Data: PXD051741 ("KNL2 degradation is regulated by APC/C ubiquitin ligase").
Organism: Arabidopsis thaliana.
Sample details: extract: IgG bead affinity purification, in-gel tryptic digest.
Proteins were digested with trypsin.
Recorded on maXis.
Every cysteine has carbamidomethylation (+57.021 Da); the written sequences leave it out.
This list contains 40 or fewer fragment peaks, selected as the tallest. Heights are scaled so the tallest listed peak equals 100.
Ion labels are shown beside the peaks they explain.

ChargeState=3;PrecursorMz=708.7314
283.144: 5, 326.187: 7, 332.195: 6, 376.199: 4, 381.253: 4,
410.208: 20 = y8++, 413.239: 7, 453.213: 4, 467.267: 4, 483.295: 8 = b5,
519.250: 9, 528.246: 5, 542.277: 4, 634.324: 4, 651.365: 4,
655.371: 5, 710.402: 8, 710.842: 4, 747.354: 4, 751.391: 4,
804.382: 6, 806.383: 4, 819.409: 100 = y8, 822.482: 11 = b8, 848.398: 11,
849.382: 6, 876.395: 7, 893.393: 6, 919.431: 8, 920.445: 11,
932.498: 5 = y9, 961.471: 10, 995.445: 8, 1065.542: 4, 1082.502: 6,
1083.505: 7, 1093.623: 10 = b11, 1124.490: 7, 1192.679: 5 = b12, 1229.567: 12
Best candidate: AQLGLPELTLGVIPGFGGTQR
ID confidence: fairly confident, 90%
Modifications: none; Chemical formula: C96H158N26O28; Calculated monoisotopic mass: 2123.1739 Da; Precursor mass error: -0.7 ppm; Explained intensity: 44%; Backbone bonds with an ion: 5 of 20; Residues the ladder does not order: A1-L5, P6-L8, T9-G11, P14-R21
Probable second peptide in the scan: LAFYAFEFMFK (2+), giving b3 332.20, y6 848.40, y7 919.43, y8 1082.50, y9 1229.57